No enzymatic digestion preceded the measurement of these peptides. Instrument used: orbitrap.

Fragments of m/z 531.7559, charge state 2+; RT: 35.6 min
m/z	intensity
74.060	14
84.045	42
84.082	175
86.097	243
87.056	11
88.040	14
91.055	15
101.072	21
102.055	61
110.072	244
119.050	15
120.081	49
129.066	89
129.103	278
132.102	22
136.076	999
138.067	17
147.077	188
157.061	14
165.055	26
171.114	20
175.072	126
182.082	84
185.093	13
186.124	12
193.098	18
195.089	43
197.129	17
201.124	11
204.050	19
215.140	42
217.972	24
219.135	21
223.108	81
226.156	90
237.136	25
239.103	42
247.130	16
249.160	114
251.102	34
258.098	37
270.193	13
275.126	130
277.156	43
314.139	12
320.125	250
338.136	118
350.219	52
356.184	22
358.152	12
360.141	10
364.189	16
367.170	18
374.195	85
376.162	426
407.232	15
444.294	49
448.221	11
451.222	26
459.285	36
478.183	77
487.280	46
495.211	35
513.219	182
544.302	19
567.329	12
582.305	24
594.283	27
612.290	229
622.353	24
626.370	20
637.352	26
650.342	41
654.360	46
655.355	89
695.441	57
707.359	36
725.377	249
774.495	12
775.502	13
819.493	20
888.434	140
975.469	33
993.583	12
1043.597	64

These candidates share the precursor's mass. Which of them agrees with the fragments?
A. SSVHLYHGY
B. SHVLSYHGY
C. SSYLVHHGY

Candidate C. Compare the matched b and y ions: 6 for A, 4 for B and 11 for C.

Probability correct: 99%
Fragment assignments:
  86.097 imm L/I
  110.072 imm H
  136.076 imm Y
  147.077 a2
  157.061 b2-18
  175.072 b2
  182.082 y1
  195.089 internal HG
  223.108 internal SY-28
  237.136 internal VH
  239.103 y2
  247.130 internal HH-28
  249.160 internal YL-28
  251.102 internal SY
  275.126 internal HH
  277.156 internal YL
  320.125 b3-18
  338.136 b3
  350.219 internal LVH
  358.152 y3-18
  364.189 internal SYL
  374.195 internal VHH
  376.162 y3
  451.222 b4
  487.280 internal LVHH
  495.211 y4-18
  513.219 y4
  612.290 y5
  725.377 y6
  888.434 y7
  975.469 y8